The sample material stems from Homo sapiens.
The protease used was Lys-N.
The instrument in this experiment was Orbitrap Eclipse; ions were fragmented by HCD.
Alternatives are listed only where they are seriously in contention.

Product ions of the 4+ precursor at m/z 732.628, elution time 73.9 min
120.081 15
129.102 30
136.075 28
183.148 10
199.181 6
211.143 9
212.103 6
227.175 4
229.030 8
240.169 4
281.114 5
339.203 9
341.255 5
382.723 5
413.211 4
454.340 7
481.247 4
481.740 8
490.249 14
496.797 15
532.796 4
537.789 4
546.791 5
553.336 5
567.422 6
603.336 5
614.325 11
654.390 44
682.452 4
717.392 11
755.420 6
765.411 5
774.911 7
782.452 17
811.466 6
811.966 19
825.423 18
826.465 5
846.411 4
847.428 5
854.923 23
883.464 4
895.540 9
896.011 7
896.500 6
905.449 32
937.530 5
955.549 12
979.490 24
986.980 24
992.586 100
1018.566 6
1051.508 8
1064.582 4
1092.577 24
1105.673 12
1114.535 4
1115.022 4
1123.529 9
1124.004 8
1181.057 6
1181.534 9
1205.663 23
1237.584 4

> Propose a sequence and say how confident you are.
* KVILLDGSEYTC[+57.0215]DVEKRSRGQVLFD, 0.99

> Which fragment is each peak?
120.081 (Imm-F) | 136.075 (Imm-Y) | 211.143 (b2-NH3) | 281.114 (y2) | 341.255 (b3) | 454.340 (b4) | 567.422 (b5) | 603.336 (y10++) | 682.452 (b6) | 717.392 (y12++) | 774.911 (y13++) | 846.411 (y14-NH3++) | 854.923 (y14++) | 905.449 (y15++) | 937.530 (b9-H2O) | 955.549 (b9) | 986.980 (y16++) | 1051.508 (y17++) | 1114.535 (y19-H2O++) | 1115.022 (y19-NH3++) | 1123.529 (y19++) | 1181.057 (y20++) | 1205.663 (y10) | 1237.584 (y21++)
Probable co-eluting peptide: KAGQTQPNPGILPIQPALTPR, 3+, precursor 733.09. Ions: 614.325 (b6) | 654.390 (y6) | 782.452 (y7) | 825.423 (b8) | 895.540 (y8) | 979.490 (b10) | 992.586 (y9) | 1092.577 (b11) | 1105.673 (y10)